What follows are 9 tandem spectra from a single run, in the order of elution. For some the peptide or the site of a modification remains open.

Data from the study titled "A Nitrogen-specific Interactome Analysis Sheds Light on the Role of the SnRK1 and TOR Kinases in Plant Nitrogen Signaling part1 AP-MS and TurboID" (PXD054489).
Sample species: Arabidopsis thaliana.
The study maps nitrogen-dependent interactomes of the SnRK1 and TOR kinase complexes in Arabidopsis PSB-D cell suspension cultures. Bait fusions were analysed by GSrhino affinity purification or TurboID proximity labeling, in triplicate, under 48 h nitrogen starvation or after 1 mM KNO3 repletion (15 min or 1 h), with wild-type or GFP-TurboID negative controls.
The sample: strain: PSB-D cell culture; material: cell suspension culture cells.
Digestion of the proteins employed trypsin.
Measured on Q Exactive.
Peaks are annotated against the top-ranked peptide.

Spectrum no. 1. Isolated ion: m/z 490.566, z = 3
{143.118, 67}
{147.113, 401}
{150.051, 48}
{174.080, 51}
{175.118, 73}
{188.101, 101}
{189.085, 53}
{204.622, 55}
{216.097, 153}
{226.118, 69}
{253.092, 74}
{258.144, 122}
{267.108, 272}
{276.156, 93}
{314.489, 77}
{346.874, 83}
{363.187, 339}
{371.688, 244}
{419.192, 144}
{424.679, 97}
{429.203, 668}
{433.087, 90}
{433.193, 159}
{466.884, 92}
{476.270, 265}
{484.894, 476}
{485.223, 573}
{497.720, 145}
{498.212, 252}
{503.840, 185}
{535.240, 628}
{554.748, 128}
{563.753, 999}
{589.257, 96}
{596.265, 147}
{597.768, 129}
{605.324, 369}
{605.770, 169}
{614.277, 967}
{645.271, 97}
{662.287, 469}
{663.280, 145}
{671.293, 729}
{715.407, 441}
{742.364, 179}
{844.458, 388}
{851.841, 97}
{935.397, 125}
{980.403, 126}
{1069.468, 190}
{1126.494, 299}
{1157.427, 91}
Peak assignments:
mz,ion
147.11,y1+ +K
276.16,y2+ +E
363.19,y3+ +S
476.27,y4+ +I
605.32,y5+ +E
742.36,y6+ +H
371.69,y6++
429.20,y7++ +D
1069.47,y9+ +PD
535.24,y9++
1126.49,y10+ +G
563.75,y10++
614.28,y11++ +T
671.29,y12++ +N
433.19,b8++
497.72,b9++ +E
597.77,b11++ +IS
662.29,b12++ +E
258.14,y2-H2O+
554.75,y10-H2O++
605.77,y11-NH3++
226.12,b2-NH3+
596.27,b6-NH3+
424.68,b8-NH3++
589.26,b11-NH3++
484.89,parent-NH3+++
188.10,int. NT-CO
216.10,int. NT
253.09,int. DH
267.11,int. HE
Candidate sequences:
#1 KNTGPDDHEISEK - 0.99
Modifications: none
Elemental formula: C60H96N18O25
Theoretical neutral mass: 1468.6794 Da
Explained intensity: 73%
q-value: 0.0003
Measured neutral mass: 1468.676 Da

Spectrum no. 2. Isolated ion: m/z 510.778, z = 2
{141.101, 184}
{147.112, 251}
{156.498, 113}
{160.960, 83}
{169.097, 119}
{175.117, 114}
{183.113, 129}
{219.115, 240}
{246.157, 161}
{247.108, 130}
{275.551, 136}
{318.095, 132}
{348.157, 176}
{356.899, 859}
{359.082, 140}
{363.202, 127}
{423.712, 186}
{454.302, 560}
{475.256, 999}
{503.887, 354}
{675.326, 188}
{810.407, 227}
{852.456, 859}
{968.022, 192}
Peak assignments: nothing assigned
Candidate sequences: not identified
Measured neutral mass: 1019.541 Da

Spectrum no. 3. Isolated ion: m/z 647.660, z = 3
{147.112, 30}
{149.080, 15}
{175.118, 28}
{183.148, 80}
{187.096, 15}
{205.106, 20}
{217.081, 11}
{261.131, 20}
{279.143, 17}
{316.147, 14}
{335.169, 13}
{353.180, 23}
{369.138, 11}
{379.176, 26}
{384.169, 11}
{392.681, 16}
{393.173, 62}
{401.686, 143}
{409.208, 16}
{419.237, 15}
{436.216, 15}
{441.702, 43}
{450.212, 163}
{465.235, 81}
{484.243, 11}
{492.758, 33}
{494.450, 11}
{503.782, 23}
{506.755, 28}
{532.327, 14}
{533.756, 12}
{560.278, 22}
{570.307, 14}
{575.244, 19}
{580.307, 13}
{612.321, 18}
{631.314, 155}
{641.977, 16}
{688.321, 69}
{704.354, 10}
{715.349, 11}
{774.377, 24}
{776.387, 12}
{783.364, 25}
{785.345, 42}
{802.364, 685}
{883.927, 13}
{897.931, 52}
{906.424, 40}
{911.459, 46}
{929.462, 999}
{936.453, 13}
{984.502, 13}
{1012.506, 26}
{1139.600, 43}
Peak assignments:
mz,ion
147.11,y1+ +K
929.46,y8+
465.24,y8++
1139.60,y10+ +PI
570.31,y10++
580.31,y15+++
575.24,b5+
688.32,b6+ +L
802.36,b7+ +N
401.69,b7++
450.21,b8++ +P
1012.51,b9+ +I
506.76,b9++
897.93,b16++
911.46,y8-H2O+
785.35,b7-NH3+
392.68,b7-H2O++
393.17,b7-NH3++
441.70,b8-NH3++
984.50,a9+
641.98,parent-NH3+++
217.08,int. DT
Candidate sequences:
#1 SDRDTLNPIPSRPESEK - 0.90
Modifications: none
Elemental formula: C80H133N25O31
Theoretical neutral mass: 1939.9599 Da
Explained intensity: 77%
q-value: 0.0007
Measured neutral mass: 1939.958 Da

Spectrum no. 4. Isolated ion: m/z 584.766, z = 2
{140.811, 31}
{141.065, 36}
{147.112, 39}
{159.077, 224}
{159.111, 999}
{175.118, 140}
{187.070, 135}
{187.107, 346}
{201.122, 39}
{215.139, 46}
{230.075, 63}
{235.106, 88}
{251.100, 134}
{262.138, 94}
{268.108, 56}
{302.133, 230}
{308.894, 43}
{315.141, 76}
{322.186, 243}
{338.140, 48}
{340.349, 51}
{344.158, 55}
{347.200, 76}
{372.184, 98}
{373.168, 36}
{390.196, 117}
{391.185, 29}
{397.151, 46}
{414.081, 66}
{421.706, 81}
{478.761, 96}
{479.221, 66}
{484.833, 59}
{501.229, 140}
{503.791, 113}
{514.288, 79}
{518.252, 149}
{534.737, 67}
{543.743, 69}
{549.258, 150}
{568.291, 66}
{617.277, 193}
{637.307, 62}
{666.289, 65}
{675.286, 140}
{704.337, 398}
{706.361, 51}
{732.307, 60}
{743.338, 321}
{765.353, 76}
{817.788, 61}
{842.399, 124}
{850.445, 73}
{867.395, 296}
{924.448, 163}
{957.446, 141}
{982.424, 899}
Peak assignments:
mz,ion
147.11,y1+ +K
262.14,y2+ +D
390.20,y3+ +Q
518.25,y4+ +Q
704.34,y5+ +W
867.40,y6+ +Y
982.42,y7+ +D
187.11,b2+ +SV
302.13,b3+ +D
372.18,y3-H2O+
373.17,y3-NH3+
501.23,y4-NH3+
344.16,y5-NH3++
159.11,a2+
315.14,int. WQ
Candidate sequences:
#1 SVDYWQQDK - 0.99
Modifications: none
Elemental formula: C52H73N13O18
Theoretical neutral mass: 1167.5197 Da
Explained intensity: 50%
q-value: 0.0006
Measured neutral mass: 1167.517 Da

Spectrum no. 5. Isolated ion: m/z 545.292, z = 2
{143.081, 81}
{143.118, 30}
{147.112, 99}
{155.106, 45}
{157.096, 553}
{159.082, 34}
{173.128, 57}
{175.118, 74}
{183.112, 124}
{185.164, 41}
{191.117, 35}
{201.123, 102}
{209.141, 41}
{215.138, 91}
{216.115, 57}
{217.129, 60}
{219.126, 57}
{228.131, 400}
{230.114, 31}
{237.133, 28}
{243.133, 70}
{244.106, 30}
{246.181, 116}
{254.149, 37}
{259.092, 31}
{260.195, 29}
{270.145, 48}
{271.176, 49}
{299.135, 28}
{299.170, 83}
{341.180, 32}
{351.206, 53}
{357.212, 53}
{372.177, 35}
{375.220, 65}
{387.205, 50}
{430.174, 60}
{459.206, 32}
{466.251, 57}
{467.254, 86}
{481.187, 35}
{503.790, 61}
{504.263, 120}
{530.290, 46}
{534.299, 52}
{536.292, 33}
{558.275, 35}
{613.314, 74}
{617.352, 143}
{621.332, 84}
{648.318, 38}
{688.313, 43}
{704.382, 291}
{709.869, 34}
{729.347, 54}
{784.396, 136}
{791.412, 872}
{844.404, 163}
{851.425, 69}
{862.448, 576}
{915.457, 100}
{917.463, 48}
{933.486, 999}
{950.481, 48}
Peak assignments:
mz,ion
147.11,y1+ +K
246.18,y2+ +V
375.22,y3+ +E
504.26,y4+ +E
617.35,y5+ +L
704.38,y6+ +S
791.41,y7+ +S
862.45,y8+ +A
933.49,y9+ +A
157.10,b2+ +GV
228.13,b3+ +A
299.17,b4+ +A
844.40,b9+
357.21,y3-H2O+
387.21,y7-H2O++
271.18,a4+
536.29,parent-H2O++
143.08,int. AA
173.13,int. SL-CO
183.11,int. SL-H2O
201.12,int. SL
215.14,int. LE-CO
230.11,int. AAS
243.13,int. LE
259.09,int. EE
372.18,int. LEE
459.21,int. SLEE
Candidate sequences:
#1 GVAASSLEEVK - 0.99
Modifications: none
Elemental formula: C46H80N12O18
Theoretical neutral mass: 1088.5714 Da
Explained intensity: 73%
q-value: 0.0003
Measured neutral mass: 1088.569 Da

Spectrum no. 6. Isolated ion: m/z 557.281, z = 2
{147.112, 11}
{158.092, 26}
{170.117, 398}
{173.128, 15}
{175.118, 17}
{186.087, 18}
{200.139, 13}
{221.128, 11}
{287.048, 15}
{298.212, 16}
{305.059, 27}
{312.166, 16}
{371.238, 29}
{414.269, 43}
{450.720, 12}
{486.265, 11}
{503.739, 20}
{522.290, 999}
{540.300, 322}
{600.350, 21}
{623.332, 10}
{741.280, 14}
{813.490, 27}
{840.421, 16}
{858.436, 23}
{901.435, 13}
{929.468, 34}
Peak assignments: nothing assigned
Candidate sequences: no reliable match
Measured neutral mass: 1112.547 Da

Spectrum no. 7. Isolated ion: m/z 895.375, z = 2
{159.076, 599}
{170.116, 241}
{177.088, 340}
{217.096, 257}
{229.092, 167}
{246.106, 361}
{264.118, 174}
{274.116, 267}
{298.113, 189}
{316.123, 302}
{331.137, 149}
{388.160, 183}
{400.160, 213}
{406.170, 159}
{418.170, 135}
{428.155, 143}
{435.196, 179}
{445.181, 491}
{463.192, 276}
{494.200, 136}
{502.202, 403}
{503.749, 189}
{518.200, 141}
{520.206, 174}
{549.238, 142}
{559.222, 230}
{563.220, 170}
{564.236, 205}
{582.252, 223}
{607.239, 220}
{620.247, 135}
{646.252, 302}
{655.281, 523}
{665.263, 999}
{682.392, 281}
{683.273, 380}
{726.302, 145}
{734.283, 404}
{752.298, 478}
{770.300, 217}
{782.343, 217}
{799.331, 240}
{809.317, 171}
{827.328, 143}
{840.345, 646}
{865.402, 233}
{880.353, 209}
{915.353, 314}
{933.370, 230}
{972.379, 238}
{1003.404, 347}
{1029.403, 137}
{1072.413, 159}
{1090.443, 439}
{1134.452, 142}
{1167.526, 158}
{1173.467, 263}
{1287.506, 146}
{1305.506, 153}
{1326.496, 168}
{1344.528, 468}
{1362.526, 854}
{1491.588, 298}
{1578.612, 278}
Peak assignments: nothing assigned
Candidate sequences: unidentified
Measured neutral mass: 1788.735 Da

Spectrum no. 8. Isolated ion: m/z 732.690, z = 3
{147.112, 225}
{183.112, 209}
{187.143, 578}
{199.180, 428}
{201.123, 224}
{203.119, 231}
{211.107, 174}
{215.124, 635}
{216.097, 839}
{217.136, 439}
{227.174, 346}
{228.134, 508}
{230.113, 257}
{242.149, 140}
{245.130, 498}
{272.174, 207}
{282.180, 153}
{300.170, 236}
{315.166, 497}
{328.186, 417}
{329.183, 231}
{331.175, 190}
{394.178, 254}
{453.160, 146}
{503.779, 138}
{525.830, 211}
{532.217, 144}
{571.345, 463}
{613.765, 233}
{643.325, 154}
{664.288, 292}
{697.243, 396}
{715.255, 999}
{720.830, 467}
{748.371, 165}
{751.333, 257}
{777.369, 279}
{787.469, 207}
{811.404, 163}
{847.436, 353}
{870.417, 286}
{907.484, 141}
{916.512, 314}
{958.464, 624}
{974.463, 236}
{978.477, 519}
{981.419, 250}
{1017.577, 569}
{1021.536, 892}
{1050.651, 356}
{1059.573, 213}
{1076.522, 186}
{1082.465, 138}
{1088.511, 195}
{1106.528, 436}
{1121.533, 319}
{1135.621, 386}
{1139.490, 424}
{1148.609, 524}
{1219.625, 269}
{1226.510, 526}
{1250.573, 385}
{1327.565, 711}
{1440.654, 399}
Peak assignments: nothing assigned
Candidate sequences: no confident match
Measured neutral mass: 2195.048 Da

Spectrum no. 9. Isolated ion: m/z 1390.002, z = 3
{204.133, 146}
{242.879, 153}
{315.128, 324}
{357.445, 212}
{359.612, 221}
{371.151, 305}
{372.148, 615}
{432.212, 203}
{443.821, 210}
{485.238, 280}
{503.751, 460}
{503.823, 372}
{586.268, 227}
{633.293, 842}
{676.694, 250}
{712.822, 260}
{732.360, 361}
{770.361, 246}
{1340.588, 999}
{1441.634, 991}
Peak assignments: nothing assigned
Candidate sequences: unassigned
Measured neutral mass: 4166.984 Da